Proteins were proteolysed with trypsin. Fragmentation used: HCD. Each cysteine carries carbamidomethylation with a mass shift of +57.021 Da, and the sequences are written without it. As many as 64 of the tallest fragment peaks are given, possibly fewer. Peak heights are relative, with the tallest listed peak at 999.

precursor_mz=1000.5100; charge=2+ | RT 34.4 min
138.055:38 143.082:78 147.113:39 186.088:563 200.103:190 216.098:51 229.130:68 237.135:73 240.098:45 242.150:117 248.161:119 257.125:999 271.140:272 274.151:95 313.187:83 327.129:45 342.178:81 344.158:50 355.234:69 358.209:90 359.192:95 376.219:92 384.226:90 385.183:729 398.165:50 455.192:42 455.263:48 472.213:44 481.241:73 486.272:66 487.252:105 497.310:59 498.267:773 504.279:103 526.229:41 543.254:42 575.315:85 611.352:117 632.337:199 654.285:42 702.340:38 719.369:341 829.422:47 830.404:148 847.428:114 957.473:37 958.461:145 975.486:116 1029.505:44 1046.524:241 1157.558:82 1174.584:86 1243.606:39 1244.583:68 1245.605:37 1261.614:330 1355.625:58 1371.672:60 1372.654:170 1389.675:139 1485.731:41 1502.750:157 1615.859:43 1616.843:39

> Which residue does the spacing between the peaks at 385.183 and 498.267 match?
A gap of 113.084 fits leucine or isoleucine (L/I), residue mass 113.084.

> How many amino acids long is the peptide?
19 residues.

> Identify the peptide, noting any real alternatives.
[Carbamyl]-AAAQLLQSQAQQSGAQQTK
Match probability: 99%

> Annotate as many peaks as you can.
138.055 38 ?
143.082 78 int(AA)
147.113 39 y1
186.088 563 b2
200.103 190 int(AQ)
216.098 51 int(QS)
229.130 68 a3
237.135 73 ?
240.098 45 ?
242.150 117 int(QL)
248.161 119 y2
257.125 999 b3
271.140 272 int(AAQ)
274.151 95 ?
313.187 83 int(AQL)
327.129 45 ?
342.178 81 ?
344.158 50 int(QSQ)
355.234 69 int(QLL)
358.209 90 y3-H2O
359.192 95 y3-NH3
376.219 92 y3
384.226 90 int(AAQL)
385.183 729 b4
398.165 50 ?
455.192 42 ?
455.263 48 ?
472.213 44 ?
481.241 73 b5-NH3
486.272 66 y4-H2O
487.252 105 y4-NH3
497.310 59 ?
498.267 773 b5
504.279 103 y4
526.229 41 ?
543.254 42 ?
575.315 85 y5
611.352 117 b6
632.337 199 y6
654.285 42 ?
702.340 38 y7-NH3
719.369 341 y7
829.422 47 y8-H2O
830.404 148 y8-NH3
847.428 114 y8
957.473 37 y9-H2O
958.461 145 y9-NH3
975.486 116 y9
1029.505 44 y10-NH3
1046.524 241 y10
1157.558 82 y11-NH3
1174.584 86 y11
1243.606 39 y12-H2O
1244.583 68 y12-NH3
1245.605 37 ?
1261.614 330 y12
1355.625 58 ?
1371.672 60 y13-H2O
1372.654 170 y13-NH3
1389.675 139 y13
1485.731 41 y14-NH3
1502.750 157 y14
1615.859 43 ?
1616.843 39 ?